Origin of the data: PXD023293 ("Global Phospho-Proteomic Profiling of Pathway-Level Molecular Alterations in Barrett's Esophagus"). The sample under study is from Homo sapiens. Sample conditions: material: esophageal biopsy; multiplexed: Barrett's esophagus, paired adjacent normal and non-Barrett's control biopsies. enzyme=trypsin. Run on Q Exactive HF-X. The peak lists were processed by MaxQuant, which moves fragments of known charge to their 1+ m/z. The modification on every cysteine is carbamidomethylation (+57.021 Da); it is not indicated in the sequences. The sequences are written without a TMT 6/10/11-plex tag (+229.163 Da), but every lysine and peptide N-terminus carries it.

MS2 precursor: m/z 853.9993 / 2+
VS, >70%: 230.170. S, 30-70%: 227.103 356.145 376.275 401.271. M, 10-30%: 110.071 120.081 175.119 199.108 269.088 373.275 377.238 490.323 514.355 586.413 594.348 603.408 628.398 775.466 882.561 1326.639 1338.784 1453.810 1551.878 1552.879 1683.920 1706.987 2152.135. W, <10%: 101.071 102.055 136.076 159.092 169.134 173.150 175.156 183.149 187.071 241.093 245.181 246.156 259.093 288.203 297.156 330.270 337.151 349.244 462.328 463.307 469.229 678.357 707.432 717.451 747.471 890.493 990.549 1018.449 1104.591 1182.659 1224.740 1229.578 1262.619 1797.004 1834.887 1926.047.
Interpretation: FLINGPEIMSK
P(correct): 99%
Modifications: only the fixed ones | Calculated mass: 1705.9843 Da | Precursor mass error: -0.1 ppm | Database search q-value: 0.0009 | Source protein: Transitional endoplasmic reticulum ATPase (VCP, P55072)
Peak assignments: immonium E (102.055) | immonium F (120.081) | intact tag (230.170) | a1 (349.244) | y1 (376.275) | b1 (377.238) | a2 (462.328) | y2 (463.307) | b2 (490.323) | y3 (594.348) | b3 (603.408) | y4 (707.432) | b4 (717.451) | y7 (990.549) | y8 (1104.591) | precursor (1706.987)